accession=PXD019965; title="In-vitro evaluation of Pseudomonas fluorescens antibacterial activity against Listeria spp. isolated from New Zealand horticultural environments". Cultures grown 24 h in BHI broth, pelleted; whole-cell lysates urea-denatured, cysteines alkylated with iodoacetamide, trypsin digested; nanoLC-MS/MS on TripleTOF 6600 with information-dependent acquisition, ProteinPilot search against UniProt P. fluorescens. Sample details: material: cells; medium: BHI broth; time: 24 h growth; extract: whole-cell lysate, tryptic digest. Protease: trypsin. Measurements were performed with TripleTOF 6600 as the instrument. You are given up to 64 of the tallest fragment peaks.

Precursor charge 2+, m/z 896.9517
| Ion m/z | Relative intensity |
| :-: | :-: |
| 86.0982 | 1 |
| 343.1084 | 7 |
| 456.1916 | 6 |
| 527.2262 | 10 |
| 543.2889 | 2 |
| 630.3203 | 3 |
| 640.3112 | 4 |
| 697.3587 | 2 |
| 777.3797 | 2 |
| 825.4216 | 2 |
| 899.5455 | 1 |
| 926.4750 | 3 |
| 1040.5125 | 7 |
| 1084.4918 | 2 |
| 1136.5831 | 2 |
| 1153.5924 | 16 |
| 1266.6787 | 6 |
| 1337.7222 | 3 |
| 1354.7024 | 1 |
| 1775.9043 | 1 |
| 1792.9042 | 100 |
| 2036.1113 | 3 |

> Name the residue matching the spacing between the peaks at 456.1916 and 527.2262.
A difference of 71.0346 is observed; it matches alanine (A), residue mass 71.0371.

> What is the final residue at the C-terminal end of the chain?
K, that is, lysine.

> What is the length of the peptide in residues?
Its length is 17 residues.

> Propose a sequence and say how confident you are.
[-17.0265]-QC[+57.0215]ALAILNTGAHIDNAK (99%)

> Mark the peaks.
86.0982 imm. L/I, 343.1084 b3+, 456.1916 b4+, 527.2262 b5+, 640.3112 b6+, 697.3587 y6+, 825.4216 y8+, 926.4750 y9+, 1040.5125 y10+, 1136.5831 y11-NH3+, 1153.5924 y11+, 1266.6787 y12+, 1337.7222 y13+, 1792.9042 prec+

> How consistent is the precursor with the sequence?
Taking 896.9542 as the calculated m/z, the error equals -2.7 ppm.

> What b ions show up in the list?
b3, b4, b5 and b6.

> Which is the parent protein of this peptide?
Pyrimidine/purine nucleotide 5'-monophosphate nucleosidase (BFW87_19835, A0A1T2YH60), residues 42 to 58 (shared; other genes: 9).

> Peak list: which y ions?
y6, y8, y9, y10, y11, y12 and y13.